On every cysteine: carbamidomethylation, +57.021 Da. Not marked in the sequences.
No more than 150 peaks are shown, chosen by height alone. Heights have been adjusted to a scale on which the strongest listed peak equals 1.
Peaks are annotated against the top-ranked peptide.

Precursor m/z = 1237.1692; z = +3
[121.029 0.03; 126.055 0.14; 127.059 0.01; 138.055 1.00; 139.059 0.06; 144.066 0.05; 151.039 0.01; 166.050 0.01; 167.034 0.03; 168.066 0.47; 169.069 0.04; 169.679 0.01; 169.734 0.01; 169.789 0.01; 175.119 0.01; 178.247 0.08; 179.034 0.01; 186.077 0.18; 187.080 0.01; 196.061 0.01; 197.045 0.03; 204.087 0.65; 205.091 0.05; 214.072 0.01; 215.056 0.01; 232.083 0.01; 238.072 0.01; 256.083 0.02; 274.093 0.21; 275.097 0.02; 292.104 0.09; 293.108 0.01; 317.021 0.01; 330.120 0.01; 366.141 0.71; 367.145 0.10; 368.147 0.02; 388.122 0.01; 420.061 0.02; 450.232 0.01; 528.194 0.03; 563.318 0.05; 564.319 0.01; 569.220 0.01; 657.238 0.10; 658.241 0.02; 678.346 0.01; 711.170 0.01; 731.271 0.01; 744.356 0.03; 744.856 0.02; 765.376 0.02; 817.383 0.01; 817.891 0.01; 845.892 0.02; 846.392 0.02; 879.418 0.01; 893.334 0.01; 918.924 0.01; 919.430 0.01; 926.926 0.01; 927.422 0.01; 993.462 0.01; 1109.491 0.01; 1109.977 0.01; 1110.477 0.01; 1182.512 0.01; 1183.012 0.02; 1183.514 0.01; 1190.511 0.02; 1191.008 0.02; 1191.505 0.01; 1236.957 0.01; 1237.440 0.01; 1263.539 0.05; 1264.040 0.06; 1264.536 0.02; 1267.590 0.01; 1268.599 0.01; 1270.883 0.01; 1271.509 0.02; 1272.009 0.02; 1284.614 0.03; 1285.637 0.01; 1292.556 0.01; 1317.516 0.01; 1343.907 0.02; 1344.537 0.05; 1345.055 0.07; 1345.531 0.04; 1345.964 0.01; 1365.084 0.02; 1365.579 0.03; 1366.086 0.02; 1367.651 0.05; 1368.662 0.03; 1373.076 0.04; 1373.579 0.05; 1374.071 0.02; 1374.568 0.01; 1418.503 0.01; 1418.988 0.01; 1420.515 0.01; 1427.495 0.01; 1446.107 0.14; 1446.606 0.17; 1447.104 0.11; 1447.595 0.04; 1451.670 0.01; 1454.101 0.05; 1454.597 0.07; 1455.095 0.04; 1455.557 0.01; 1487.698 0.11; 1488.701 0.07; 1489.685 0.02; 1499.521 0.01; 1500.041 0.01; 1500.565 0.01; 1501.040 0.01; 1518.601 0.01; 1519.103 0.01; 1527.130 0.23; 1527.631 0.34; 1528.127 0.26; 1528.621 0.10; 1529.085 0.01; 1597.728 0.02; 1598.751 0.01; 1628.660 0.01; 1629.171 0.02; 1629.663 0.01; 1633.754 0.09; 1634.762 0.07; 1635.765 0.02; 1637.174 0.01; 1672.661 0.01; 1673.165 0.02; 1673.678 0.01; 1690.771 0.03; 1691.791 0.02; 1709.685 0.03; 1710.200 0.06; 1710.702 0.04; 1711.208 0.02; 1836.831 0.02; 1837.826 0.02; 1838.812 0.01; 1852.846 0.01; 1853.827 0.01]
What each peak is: 563.318 [y5] | 765.376 [y7] | 879.418 [y8] | 138.055 [oxonium HexNAc fragment] | 144.066 [oxonium HexNAc fragment] | 168.066 [oxonium HexNAc-2H2O] | 186.077 [oxonium HexNAc-H2O] | 204.087 [oxonium HexNAc] | 274.093 [oxonium NeuAc-H2O] | 292.104 [oxonium NeuAc] | 366.141 [oxonium HexHexNAc] | 528.194 [oxonium Hex2HexNAc] | 657.238 [oxonium HexHexNAcNeuAc] | 744.356 [Y1^2] | 845.892 [Y2^2] | 918.924 [Y2+Fuc^2] | 1284.614 [Y0] | 1487.698 [Y1] | 1633.754 [Y1+Fuc] | 1690.771 [Y2] | 1836.831 [Y2+Fuc] | 1852.846 [Y3] | 139.059 [oxonium HexNAc fragment 13C] | 169.069 [oxonium HexNAc-2H2O 13C] | 187.080 [oxonium HexNAc-H2O 13C] | 205.091 [oxonium HexNAc 13C] | 275.097 [oxonium NeuAc-H2O 13C] | 293.108 [oxonium NeuAc 13C] | 367.145 [oxonium HexHexNAc 13C] | 368.147 [oxonium HexHexNAc 13C2] | 564.319 [y5 13C] | 658.241 [oxonium HexHexNAcNeuAc 13C] | 744.856 [Y1^2 13C] | 846.392 [Y2^2 13C] | 919.430 [Y2+Fuc^2 13C] | 1488.701 [Y1 13C] | 1634.762 [Y1+Fuc 13C] | 1635.765 [Y1+Fuc 13C2] | 1837.826 [Y2+Fuc 13C]
Match: YKN[+2424.8671]NSDISSTR (0.90)
Chemical formula: C145H237N23O88
Monoisotopic mass: 3708.4777 Da
Matched intensity: 57%
Backbone bonds with an ion: 3 of 10
Protein match: Immunoglobulin heavy constant mu (IGHM, P01871)
Protein's organism: Homo sapiens

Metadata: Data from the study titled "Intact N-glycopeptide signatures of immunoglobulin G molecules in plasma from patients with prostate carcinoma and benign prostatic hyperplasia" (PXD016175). Taxonomy: Homo sapiens. Sample conditions: material: blood plasma, purified IgG; clinical group: benign prostatic hyperplasia; extract: HILIC N-glycopeptide enrichment. Proteins were digested with trypsin. Peptides were fragmented with HCD and the spectra were recorded on Orbitrap Fusion Lumos.